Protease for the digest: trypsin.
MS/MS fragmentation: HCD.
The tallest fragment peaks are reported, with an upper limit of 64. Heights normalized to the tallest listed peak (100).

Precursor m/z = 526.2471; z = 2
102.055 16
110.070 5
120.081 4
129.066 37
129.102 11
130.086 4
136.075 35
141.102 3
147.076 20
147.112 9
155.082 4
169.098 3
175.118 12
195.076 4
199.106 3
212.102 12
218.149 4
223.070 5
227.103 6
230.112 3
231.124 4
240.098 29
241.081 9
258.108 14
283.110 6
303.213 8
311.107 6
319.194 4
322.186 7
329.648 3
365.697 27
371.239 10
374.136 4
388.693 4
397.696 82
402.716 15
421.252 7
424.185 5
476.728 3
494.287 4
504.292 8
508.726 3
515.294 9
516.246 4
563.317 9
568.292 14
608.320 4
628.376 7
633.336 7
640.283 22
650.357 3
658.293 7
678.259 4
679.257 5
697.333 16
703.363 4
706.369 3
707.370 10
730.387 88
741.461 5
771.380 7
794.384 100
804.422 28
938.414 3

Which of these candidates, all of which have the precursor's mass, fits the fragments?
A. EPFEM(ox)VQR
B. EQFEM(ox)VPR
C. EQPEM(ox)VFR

Answer: C, EQPEM(ox)VFR.

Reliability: 0.99
Identified fragments:
102.06: a1
120.08: immonium F
175.12: y1
230.11: a2
240.10: b2-H2O
241.08: b2-NH3
258.11: b2
322.19: y2
365.70: y6-CH4SO^2+
374.14: int. PEM(ox)
388.69: y6-H2O^2+
397.70: y6^2+
421.25: y3
504.29: y4-CH4SO
568.29: y4
633.34: y5-CH4SO
697.33: y5
730.39: y6-CH4SO
794.38: y6